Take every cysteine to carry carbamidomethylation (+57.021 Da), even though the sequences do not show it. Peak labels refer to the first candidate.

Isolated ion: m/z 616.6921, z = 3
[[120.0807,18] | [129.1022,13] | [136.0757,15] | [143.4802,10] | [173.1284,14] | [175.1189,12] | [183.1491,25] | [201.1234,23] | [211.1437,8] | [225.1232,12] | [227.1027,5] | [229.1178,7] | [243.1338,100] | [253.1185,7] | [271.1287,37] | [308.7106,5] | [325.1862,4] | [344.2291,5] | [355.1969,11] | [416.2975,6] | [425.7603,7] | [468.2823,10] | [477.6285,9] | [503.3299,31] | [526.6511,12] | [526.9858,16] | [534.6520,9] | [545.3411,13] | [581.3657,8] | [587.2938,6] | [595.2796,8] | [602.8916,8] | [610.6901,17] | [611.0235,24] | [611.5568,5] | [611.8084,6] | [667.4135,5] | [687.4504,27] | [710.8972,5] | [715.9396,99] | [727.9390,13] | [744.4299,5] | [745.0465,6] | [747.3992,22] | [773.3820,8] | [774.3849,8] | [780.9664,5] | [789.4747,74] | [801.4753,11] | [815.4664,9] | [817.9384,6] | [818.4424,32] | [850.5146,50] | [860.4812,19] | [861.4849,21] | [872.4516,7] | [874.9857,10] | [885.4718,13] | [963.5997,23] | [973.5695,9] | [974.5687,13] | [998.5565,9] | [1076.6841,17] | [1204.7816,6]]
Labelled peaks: 120.08 -> Imm-F, 136.08 -> Imm-Y, 173.13 -> internal-LS-CO, 175.12 -> y1, 201.12 -> internal-LS, 227.10 -> internal-PE, 243.13 -> a2, 253.12 -> b2-H2O, 271.13 -> b2, 308.71 -> y5(2+), 344.23 -> y6(2+), 355.20 -> internal-PEK, 416.30 -> y3, 425.76 -> y7(2+), 468.28 -> internal-PEKL, 477.63 -> y12(3+), 503.33 -> y4, 526.65 -> y13(3+), 526.99 -> y13(3+) 13C, 581.37 -> internal-PEKLI, 602.89 -> y10(2+), 610.69 -> parent-H2O(3+), 611.02 -> parent-H2O(3+) 13C, 667.41 -> y11(2+), 687.45 -> y6, 715.94 -> y12(2+), 744.43 -> internal-PEKLIY, 780.97 -> y13-NH3(2+), 789.47 -> y13(2+), 850.51 -> y7, 885.47 -> b7, 963.60 -> y8, 998.56 -> b8, 1076.68 -> y9, 1204.78 -> y10
First choice: [Acetyl]-DIFPEKLIYALSIKR
How sure: 0.70

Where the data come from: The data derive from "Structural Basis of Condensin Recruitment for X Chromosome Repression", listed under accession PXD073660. Species: Caenorhabditis elegans. Recorded for this sample: treatment: BS3 cross-linking; dose: 0.5 mM BS3; extract: in-gel trypsin digest of cross-linked bands. Digestion enzyme: trypsin. For these measurements the instrument was Orbitrap Ascend.